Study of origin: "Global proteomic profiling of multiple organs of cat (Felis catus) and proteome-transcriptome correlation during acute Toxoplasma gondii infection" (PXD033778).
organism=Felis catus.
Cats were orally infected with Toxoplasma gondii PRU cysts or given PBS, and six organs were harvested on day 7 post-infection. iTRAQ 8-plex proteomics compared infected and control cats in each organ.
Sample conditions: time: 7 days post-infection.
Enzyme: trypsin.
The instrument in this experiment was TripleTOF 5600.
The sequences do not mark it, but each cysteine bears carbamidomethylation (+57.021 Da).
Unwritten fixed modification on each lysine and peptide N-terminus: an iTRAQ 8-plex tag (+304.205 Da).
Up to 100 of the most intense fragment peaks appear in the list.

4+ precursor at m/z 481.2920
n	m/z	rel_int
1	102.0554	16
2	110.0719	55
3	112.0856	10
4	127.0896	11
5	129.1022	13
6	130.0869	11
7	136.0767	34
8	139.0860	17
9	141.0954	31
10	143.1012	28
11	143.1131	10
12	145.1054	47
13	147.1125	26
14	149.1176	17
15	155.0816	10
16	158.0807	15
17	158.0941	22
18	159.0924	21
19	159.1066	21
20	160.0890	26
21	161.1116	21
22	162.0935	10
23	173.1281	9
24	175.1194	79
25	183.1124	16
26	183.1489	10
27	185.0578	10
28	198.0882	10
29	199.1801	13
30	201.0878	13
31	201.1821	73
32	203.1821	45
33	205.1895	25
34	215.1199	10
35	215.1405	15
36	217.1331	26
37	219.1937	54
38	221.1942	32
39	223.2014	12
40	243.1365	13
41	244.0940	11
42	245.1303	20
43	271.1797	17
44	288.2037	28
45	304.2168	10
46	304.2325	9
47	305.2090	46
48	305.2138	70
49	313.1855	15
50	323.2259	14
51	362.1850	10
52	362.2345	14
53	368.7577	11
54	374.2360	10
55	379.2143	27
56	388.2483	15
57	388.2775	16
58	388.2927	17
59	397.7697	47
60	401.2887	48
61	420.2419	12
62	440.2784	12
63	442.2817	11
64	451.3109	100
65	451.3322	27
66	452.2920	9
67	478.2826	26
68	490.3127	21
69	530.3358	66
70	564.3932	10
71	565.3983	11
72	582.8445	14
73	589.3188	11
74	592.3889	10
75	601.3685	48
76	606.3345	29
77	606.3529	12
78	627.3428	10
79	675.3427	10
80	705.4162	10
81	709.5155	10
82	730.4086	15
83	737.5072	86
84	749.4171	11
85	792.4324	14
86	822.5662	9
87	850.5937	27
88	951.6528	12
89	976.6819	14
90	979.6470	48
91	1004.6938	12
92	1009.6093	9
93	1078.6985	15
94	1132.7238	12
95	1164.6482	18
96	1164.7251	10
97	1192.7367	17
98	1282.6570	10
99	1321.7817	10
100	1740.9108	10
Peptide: KLEVNEAELLR - almost certain
Mods: only the fixed ones; Molecular formula: C71[13C]14H148N22[15N]2O25; Calculated monoisotopic mass: 1921.1458 Da; Cleavages seen: 10 of 10; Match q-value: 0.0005; Source protein: Caveolae associated protein 1 (CAVIN1, A0ABI7WNE3); Residues: 137-147; Organism: Felis catus; Measured neutral mass: 1921.139 Da; Order not fixed by the main ion series: none
Peak identities:
175.1194: y1
288.2037: y2
401.2887: y3
530.3358: y4
601.3685: y5
730.4086: y6
737.5072: b1
850.5937: b2
979.6470: b3
1078.6985: b4
1192.7367: b5
1321.7817: b6
158.0941: y1-NH3
271.1797: y2-NH3
709.5155: a1
951.6528: a3
102.0554: imm E
112.0856: imm R-NH3
305.2138: whole tag